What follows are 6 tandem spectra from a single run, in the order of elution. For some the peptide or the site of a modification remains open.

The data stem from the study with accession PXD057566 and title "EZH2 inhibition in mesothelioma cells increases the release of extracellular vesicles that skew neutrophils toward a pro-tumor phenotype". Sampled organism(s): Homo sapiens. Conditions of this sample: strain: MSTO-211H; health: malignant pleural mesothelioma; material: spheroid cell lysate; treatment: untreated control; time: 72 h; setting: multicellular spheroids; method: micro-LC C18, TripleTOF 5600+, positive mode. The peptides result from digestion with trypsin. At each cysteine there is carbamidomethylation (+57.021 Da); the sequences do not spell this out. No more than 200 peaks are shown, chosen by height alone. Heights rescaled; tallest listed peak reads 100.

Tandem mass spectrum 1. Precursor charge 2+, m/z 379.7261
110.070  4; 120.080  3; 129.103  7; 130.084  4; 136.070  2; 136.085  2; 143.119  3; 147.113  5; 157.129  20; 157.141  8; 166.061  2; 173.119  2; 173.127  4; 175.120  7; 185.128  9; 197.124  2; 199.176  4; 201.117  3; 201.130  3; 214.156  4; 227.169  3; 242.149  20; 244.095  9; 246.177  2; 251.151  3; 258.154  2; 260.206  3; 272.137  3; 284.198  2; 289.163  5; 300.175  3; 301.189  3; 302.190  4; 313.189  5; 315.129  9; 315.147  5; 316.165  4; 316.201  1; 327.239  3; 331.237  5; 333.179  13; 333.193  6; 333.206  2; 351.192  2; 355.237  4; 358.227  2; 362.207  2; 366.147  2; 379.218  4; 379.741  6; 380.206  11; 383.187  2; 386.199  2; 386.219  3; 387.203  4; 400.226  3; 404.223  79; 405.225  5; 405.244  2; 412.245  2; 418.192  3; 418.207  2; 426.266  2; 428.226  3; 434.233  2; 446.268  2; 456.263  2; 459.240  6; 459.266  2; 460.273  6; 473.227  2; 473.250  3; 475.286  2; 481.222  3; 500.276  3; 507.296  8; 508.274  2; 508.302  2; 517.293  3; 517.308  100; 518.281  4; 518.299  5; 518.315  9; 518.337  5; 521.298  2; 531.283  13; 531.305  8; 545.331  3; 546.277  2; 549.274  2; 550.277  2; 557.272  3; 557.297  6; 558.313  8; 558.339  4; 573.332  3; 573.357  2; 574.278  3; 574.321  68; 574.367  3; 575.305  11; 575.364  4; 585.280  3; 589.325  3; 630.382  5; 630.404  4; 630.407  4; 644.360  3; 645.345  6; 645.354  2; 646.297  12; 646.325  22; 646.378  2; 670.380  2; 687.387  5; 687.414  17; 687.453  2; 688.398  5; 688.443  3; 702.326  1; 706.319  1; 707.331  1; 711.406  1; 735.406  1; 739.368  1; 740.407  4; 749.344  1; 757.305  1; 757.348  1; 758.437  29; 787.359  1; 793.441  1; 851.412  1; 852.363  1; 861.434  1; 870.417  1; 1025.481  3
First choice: LAGLAADK (confidence 75%)
Fragment annotation:
147.113	y1
333.179	y3
517.293	y5
574.321	y6
645.345	y7
185.128	b2
242.149	b3
355.237	b4
426.266	b5
129.103	y1-H2O
130.084	y1-NH3
386.199	y4-H2O
500.276	y5-NH3
557.297	y6-NH3
214.156	a3
327.239	a4
758.437	parent

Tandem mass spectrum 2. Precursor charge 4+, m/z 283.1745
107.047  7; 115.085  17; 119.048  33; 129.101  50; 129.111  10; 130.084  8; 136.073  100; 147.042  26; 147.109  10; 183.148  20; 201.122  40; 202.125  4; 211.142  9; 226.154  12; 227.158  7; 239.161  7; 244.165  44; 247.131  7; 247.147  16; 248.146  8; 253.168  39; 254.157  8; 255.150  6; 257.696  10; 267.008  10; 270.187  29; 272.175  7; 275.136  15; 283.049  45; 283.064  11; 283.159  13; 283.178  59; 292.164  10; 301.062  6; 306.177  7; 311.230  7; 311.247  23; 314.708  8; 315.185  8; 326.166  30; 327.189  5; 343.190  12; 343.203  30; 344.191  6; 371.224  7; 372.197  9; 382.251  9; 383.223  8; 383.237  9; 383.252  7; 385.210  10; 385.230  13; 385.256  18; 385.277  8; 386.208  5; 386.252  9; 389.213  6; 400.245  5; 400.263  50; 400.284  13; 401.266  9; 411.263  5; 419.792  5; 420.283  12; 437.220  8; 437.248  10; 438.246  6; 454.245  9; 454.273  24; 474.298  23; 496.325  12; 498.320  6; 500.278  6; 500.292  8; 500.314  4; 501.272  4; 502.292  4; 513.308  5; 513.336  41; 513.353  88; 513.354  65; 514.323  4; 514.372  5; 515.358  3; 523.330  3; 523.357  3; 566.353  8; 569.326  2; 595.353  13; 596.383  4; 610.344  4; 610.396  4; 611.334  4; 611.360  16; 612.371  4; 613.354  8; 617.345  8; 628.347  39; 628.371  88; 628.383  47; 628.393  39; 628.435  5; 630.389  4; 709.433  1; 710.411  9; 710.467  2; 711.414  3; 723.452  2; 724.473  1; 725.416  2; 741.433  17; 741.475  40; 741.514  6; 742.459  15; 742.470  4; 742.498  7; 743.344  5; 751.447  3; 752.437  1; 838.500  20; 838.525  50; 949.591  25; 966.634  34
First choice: YKPLDLRPK (confidence 99%)
Fragment annotation:
244.165	y2
400.263	y3
513.353	y4
628.383	y5
741.475	y6
838.525	y7
292.164	b2
389.213	b3
129.101	y1-H2O
130.084	y1-NH3
226.154	y2-H2O
383.237	y3-NH3
496.325	y4-NH3
611.360	y5-NH3
306.177	y5-NH3²⁺
723.452	y6-H2O
949.591	y8-NH3
275.136	b2-NH3
372.197	b3-NH3
595.353	int. PLDLR
136.073	Y immonium
401.266	y3+i

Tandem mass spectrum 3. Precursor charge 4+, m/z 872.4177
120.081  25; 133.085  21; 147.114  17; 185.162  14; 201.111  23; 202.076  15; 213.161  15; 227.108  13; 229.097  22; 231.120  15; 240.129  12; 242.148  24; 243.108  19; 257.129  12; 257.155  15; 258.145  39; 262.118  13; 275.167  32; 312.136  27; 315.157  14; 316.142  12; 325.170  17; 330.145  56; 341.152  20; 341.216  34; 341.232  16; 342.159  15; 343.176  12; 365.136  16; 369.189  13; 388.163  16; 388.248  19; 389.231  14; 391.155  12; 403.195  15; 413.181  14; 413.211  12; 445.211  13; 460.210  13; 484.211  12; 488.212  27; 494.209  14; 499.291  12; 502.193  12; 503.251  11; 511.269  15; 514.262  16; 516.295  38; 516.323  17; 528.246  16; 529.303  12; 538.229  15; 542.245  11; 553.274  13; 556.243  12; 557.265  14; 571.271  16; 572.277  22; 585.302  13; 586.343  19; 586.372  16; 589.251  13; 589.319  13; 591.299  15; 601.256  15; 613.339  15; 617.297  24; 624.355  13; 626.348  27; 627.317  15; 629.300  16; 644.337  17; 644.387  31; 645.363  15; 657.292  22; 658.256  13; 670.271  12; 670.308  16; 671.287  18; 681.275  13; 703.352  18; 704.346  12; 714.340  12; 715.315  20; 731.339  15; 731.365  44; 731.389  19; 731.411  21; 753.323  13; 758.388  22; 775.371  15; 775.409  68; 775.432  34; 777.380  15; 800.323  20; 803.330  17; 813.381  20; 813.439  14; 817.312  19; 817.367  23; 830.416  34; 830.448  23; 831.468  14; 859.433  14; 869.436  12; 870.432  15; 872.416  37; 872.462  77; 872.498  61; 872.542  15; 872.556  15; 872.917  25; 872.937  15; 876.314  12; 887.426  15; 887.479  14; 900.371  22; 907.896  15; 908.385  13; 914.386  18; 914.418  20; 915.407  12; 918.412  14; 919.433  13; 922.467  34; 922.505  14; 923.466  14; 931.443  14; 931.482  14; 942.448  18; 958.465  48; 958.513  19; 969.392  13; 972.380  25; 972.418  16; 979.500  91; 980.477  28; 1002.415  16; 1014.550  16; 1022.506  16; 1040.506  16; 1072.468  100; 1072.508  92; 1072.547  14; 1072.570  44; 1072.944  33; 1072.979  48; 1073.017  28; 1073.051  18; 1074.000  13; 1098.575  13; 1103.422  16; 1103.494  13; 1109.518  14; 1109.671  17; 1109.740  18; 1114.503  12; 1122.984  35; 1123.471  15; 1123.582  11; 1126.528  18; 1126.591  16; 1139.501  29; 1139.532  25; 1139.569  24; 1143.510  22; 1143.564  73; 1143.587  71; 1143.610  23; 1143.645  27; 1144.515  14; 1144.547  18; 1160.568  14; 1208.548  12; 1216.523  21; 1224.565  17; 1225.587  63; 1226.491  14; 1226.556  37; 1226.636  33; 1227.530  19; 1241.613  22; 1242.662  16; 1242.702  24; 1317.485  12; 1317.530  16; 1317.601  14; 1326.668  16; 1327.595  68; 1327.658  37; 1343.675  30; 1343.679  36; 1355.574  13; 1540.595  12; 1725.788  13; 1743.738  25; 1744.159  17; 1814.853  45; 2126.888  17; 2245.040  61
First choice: VLQFNEVGANAVTPMTPENFTSCGFMQQIQK (confidence 99%)
Fragment annotation:
147.114	y1
275.167	y2
388.248	y3
516.323	y4
775.409	y6
922.467	y7
979.500	y8
1139.532	y9
1226.556	y10
1327.595	y11
1814.853	y15
907.896	y15²⁺
1072.468	y18²⁺
2245.040	y19
1122.984	y19²⁺
213.161	b2
341.216	b3
731.365	b6
830.448	b7
958.513	b9
1072.547	b10
1143.587	b11
1242.662	b12
1343.679	b13
258.145	y2-NH3
499.291	y4-NH3
758.388	y6-NH3
1208.548	y10-H2O
2126.888	y18-NH3
1114.503	y19-NH3²⁺
585.302	b5-NH3
714.340	b6-NH3
869.436	b8-H2O
870.432	b8-NH3
1126.528	b11-NH3
1326.668	b13-NH3
185.162	a2
872.416	parent⁴⁺
243.108	int. GAN
312.136	int. TPM-H2O
330.145	int. TPM
388.163	int. MQQ
488.212	int. PENF
556.243	int. PMTPE
120.081	F immonium
923.466	y7+i

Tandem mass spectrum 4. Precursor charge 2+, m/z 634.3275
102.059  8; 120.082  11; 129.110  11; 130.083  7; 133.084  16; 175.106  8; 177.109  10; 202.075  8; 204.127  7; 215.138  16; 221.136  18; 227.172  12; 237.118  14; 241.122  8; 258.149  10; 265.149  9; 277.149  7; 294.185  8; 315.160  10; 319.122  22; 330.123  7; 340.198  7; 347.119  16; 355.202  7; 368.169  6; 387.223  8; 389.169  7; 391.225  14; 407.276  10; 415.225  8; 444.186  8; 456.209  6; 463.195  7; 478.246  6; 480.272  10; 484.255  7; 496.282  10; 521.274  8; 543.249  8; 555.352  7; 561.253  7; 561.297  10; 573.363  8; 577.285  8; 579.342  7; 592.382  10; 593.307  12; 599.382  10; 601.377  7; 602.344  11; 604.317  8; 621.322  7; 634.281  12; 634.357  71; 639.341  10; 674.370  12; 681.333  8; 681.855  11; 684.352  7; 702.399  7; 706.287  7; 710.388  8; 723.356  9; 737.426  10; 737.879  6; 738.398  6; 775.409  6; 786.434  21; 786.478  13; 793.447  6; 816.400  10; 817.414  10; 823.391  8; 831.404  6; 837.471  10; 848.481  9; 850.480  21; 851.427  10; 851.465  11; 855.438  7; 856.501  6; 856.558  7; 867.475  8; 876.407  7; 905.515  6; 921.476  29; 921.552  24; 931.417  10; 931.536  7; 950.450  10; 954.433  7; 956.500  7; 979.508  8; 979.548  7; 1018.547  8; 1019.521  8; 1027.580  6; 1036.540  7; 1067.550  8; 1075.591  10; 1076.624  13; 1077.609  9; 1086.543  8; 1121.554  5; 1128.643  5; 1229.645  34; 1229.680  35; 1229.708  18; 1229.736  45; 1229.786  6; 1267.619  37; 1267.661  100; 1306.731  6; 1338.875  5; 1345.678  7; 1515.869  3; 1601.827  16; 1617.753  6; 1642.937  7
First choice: not identified

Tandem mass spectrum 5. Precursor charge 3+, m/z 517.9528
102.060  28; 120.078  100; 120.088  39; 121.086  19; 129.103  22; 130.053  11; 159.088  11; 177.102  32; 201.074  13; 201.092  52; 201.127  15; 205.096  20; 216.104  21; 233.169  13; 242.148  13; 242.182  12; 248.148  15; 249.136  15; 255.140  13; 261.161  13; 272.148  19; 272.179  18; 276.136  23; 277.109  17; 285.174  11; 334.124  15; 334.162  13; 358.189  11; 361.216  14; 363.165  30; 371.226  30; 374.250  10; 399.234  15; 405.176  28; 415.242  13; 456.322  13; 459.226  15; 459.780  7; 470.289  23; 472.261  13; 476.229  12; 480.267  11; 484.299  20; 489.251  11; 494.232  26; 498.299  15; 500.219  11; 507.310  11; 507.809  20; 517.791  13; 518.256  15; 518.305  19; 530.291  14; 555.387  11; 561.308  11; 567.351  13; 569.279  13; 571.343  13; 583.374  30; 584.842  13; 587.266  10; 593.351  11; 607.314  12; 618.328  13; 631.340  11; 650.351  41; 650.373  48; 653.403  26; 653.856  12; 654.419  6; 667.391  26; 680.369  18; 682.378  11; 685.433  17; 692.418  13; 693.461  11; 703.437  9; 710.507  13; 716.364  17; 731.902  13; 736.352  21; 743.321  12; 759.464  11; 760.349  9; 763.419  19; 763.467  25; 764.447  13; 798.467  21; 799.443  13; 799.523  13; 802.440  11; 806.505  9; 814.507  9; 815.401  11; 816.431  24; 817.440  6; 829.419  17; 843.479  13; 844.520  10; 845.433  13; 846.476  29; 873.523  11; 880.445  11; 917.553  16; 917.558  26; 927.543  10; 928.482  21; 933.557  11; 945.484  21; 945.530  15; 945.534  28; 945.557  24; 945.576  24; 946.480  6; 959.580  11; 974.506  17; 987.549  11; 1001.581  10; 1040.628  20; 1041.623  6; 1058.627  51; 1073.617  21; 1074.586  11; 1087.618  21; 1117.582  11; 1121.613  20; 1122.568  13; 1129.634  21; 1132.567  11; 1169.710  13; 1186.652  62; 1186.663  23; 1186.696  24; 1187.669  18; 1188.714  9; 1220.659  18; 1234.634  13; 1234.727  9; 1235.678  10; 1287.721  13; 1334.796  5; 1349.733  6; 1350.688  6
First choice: LKEIVTNFLAGFEA (confidence 99%)
Fragment annotation:
494.232	y5
607.314	y6
242.182	b2
371.226	b3
583.374	b5
798.467	b7
945.534	b8
1058.627	b9
1186.696	b11
667.391	b12²⁺
731.902	b13²⁺
405.176	y4-H2O
736.352	y7-H2O
927.543	b8-H2O
1040.628	b9-H2O
584.842	b11-H2O²⁺
555.387	a5
917.553	a8
242.148	int. LAG
276.136	int. AGF
363.165	int. TNF
120.078	F immonium
1041.623	b9-H2O+i

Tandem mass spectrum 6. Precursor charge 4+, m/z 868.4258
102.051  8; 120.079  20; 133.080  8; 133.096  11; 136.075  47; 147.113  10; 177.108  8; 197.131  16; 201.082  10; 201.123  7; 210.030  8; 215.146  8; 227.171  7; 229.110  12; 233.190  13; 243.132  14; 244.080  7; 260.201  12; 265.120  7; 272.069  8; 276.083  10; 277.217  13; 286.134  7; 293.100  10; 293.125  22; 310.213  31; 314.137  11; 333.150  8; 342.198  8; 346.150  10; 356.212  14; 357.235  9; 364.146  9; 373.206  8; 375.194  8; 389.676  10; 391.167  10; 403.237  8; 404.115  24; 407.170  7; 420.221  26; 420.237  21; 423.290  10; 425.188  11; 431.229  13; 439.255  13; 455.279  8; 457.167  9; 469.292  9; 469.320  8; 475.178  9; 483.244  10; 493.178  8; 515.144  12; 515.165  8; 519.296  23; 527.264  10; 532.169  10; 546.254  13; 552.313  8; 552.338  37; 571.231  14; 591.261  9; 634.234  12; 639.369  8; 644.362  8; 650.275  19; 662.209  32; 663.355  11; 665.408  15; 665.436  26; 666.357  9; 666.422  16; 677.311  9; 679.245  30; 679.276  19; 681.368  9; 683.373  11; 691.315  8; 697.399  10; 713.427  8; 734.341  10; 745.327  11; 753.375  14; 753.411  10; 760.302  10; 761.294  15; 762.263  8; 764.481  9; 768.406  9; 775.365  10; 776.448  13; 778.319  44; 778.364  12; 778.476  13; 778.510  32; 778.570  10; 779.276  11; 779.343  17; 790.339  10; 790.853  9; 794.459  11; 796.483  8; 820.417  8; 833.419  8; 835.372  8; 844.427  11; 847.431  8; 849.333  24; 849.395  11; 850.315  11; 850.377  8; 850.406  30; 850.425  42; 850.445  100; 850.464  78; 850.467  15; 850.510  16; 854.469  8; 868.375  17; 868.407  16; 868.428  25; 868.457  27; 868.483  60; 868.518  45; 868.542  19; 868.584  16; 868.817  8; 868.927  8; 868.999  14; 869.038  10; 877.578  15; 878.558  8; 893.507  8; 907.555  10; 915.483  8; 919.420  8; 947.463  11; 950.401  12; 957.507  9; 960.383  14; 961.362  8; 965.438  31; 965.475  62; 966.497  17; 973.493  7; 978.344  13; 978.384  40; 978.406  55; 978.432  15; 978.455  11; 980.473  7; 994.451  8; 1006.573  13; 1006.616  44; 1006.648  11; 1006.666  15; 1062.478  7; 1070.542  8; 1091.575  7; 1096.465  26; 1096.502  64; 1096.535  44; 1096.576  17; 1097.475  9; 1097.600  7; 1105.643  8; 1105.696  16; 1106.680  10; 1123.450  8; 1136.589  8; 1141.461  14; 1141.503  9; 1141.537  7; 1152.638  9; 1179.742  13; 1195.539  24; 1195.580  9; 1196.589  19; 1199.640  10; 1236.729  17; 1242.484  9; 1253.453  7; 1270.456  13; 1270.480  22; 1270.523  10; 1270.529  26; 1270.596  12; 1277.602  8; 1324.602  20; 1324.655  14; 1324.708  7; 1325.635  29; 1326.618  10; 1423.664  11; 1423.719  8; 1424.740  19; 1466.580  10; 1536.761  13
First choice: QCDQFVAEYEPVLIEILVEVMDPSFVCLK (confidence 90%)
Fragment annotation:
147.113	y1
260.201	y2
420.221	y3
519.296	y4
666.357	y5
850.445	y7
965.475	y8
483.244	y8²⁺
1096.502	y9
1195.580	y10
1324.602	y11
1423.719	y12
1536.761	y13
404.115	b3
679.245	b5
778.319	b6
978.406	b8
1141.461	b9
1270.529	b10
833.419	y7-NH3
947.463	y8-H2O
272.069	b2-NH3
515.165	b4-NH3
760.302	b6-H2O
761.294	b6-NH3
960.383	b8-H2O
961.362	b8-NH3
1123.450	b9-H2O
1253.453	b10-NH3
950.401	a8
868.428	parent⁴⁺
310.213	int. PVL
431.229	int. PSFV
439.255	int. EPVL
552.338	int. PVLIE
591.261	int. PSFVC
120.079	F immonium
136.075	Y immonium